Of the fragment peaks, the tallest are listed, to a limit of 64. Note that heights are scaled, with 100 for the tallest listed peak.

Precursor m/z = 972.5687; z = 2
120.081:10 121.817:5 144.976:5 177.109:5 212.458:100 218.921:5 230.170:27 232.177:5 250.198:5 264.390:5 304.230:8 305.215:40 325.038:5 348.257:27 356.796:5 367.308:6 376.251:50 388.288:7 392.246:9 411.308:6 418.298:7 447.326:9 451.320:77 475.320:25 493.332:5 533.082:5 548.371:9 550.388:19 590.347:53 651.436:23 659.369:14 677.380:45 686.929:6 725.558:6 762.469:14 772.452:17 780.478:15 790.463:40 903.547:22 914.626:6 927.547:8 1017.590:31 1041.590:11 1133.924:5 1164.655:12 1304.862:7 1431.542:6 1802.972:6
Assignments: y(1) (451.320); y(2) (550.388); y(3) (651.436); y(4) (780.478); y(5) (927.547); y(6) (1041.590); b(1) (376.251); b(2) (475.320); b(3) (590.347); b(4) (677.380); b(5) (790.463); b(6) (903.547); b(7) (1017.590); b(8) (1164.655); y(4)-H2O (762.469); b(4)-H2O (659.369); b(5)-H2O (772.452); a(1) (348.257); a(2) (447.326); immonium F (120.081); intact tag (305.215)
Sequence: [TMTpro]-AVDSLLNFETVK[TMTpro]
Est. probability: 99%
Formula: C76[13C]14H148N16[15N]4O26; Bonds covered: 11 of 11; Measured neutral mass: 1943.123 Da

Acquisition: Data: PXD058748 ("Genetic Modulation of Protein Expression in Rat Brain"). The analysed material came from Rattus norvegicus. Conditions of this sample: material: whole brain. Digest: trypsin. MS/MS on Orbitrap Fusion, fragmentation by HCD.